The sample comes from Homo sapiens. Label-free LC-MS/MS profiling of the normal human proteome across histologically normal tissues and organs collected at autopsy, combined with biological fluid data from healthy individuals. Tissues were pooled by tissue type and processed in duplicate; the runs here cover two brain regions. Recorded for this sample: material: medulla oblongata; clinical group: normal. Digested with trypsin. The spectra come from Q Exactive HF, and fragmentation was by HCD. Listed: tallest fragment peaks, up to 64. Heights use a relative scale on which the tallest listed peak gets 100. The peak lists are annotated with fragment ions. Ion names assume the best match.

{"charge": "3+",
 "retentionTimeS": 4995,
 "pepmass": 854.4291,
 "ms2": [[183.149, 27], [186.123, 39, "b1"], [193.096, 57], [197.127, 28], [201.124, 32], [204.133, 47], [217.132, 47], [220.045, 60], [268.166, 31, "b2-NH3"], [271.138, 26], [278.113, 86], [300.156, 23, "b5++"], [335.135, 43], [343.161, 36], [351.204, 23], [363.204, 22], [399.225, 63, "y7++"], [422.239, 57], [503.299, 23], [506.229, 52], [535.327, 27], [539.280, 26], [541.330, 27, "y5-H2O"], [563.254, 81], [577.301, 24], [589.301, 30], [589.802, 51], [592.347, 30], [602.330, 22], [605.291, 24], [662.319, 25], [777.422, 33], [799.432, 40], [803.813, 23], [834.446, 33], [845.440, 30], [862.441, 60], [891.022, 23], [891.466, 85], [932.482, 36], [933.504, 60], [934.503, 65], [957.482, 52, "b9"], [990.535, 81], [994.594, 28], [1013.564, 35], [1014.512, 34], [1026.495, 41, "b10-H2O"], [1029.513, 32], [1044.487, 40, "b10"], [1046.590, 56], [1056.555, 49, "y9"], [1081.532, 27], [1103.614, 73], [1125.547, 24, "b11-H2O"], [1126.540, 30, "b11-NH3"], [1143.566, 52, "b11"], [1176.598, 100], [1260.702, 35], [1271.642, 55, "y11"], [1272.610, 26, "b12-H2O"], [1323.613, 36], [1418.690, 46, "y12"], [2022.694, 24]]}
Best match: [+57.0215]-KVNAEGSVDSVFSQVC[+57.0215]THLDALK (25%); K[+57.0215]VNAEGSVDSVFSQVC[+57.0215]THLDALK (15%)
Neutral mass: 2560.265 Da